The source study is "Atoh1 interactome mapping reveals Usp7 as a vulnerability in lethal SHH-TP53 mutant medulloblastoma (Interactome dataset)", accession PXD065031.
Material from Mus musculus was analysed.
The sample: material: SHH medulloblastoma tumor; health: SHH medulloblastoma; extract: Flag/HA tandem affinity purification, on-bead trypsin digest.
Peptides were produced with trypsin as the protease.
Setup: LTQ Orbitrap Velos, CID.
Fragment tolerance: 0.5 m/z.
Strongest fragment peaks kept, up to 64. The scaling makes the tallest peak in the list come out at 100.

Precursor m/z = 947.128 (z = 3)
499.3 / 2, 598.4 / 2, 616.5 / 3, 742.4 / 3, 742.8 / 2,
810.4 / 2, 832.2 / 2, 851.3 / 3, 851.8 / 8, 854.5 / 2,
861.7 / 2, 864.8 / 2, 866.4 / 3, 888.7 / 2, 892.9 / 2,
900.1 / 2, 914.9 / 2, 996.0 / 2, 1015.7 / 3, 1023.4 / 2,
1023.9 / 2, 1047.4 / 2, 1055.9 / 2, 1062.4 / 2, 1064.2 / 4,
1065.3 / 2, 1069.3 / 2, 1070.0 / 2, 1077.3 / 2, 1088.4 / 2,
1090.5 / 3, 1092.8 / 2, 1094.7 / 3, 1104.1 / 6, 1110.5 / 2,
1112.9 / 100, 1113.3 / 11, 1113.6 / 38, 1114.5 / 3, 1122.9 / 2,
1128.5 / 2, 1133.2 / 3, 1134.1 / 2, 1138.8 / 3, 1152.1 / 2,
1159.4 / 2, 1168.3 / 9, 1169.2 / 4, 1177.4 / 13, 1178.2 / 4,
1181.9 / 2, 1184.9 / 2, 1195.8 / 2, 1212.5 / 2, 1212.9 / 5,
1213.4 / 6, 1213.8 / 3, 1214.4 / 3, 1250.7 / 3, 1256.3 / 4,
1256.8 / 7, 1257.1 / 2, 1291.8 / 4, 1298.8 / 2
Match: VSAASAEPPNTLPGAHPGLSESTNPMGHL (prob. 90%)
Formula: C121H191N35O42S; Explained intensity: 46%; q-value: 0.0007; Source protein: Transcription factor 12 (Tcf12, Q61286); Precursor neutral mass: 2838.362 Da
Identified fragments: 1112.9 [y22++]; 1177.4 [y23++]; 1168.3 [y23-H2O++ or y11-NH3+]; 851.8 [y17++]; 1256.3 [y25++]; 1064.2 [y21++]; 1291.8 [y26++]; 1015.7 [y20++]; 1138.8 [b12+]; 616.5 [b7+]; 1212.5 [y24++]